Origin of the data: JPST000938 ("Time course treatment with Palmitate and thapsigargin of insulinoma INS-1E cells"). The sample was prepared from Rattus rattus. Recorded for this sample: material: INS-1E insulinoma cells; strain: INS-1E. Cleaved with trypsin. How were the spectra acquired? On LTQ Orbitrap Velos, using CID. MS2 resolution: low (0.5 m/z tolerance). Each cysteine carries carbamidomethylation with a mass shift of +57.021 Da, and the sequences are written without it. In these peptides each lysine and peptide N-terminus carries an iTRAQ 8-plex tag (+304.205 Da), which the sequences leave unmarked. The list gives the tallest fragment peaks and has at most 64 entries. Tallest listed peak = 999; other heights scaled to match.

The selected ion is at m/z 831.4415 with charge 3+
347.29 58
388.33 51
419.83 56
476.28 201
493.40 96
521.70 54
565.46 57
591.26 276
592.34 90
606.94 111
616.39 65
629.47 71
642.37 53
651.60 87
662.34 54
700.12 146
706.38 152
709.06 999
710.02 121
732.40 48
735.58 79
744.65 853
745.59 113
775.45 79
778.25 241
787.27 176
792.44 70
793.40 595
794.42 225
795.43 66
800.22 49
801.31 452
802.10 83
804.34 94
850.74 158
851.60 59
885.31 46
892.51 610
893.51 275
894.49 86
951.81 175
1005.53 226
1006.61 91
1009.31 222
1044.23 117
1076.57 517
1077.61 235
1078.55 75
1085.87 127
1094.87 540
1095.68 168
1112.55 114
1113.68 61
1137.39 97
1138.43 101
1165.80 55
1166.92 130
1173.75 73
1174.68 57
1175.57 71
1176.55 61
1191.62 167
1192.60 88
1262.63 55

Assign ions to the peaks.
y3 +ATR: 347.29
y4 +E: 476.28
y5 +D: 591.26
y6 +D: 706.38
y7 +S: 793.40
y8 +V: 892.51
y9 +L: 1005.53
y10 +A: 1076.57
y11 +D: 1191.62
y12 +A: 1262.63
y17^2: 1044.23
b2^2 +TK: 419.83
b3^2 +F: 493.40
b5^2 +GS: 565.46
b7^2 +TA: 651.60
b8^2 +D: 709.06
b9^2 +A: 744.65
b10^2 +L: 801.31
b11^2 +V: 850.74
b13^2 +SD: 951.81
b14^2 +D: 1009.31
y7-H2O: 775.45
b9-H2O^2: 735.58
y5 iso1: 592.34
y7 iso1: 794.42
y8 iso1: 893.51
y9 iso1: 1006.61
y10 iso1: 1077.61
y11 iso1: 1192.60

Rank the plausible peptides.
TKFGSTADALVSDDEATR
Chance of being right: 0.99

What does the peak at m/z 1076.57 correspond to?
m/z 1076.57 = y10; the last 10 residues (ALVSDDEATR), charge 1+.

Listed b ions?
b2, b3, b5, b7, b8, b9, b10, b11, b13 and b14.

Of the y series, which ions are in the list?
y3, y4, y5, y6, y7, y8, y9, y10, y11, y12 and y17.